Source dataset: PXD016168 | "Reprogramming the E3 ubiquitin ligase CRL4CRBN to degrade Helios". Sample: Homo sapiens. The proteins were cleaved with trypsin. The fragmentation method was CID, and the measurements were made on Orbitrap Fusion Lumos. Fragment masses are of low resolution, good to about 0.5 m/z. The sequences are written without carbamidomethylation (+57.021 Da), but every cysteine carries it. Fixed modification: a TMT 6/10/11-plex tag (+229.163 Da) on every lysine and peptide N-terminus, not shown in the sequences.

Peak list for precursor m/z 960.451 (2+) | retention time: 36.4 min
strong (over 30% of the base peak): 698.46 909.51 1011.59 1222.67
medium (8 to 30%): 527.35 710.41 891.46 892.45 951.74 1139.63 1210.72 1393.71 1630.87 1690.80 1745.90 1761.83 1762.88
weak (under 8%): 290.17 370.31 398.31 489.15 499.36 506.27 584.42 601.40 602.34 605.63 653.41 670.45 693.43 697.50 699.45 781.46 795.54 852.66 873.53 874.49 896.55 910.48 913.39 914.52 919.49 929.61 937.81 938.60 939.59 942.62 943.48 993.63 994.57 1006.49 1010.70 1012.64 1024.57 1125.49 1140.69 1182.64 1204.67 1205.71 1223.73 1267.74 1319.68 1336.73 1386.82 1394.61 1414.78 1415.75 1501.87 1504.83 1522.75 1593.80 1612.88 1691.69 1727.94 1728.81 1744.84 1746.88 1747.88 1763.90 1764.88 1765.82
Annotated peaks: 506.27 = y4, 653.41 = y5 +F, 710.41 = y6 +G, 781.46 = y7 +A, 909.51 = y8 +Q, 1024.57 = y9 +D, 1125.49 = y10 +T, 1222.67 = y11 +P, 1336.73 = y12 +N, 1393.71 = y13 +G, 1522.75 = y14 +E, 1593.80 = y15 +A, 398.31 = b2 +PA, 527.35 = b3 +E, 584.42 = b4 +G, 698.46 = b5 +N, 795.54 = b6 +P, 896.55 = b7 +T, 1011.59 = b8 +D, 1139.63 = b9 +Q, 1210.72 = b10 +A, 1267.74 = b11 +G, 1414.78 = b12 +F, 1630.87 = b14 +SE, 1745.90 = b15 +D, 891.46 = y8-H2O, 892.45 = y8-NH3, 1006.49 = y9-H2O, 1204.67 = y11-H2O, 1319.68 = y12-NH3, 1504.83 = y14-H2O, 993.63 = b8-H2O, 1612.88 = b14-H2O, 370.31 = a2, 499.36 = a3, 670.45 = a5, 951.74 = p-H2O²⁺, 699.45 = b5 isotope, 910.48 = y8 isotope, 1012.64 = b8 isotope, 1140.69 = b9 isotope, 1205.71 = y11-H2O isotope, 1223.73 = y11 isotope, 1394.61 = y13 isotope, 1415.75 = b12 isotope, 1746.88 = b15 isotope
Peptide call: PAEGNPTDQAGFSEDR 0.99
Modified residues: only the fixed ones; Elemental formula: C77[13C]4H123N22[15N]O31; Theoretical neutral mass: 1918.8860 Da; Explained intensity: 82%; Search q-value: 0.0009; Protein: Ankyrin repeat and LEM domain-containing protein 2 (ANKLE2, Q86XL3); Species: Homo sapiens; Observed mass: 1918.887 Da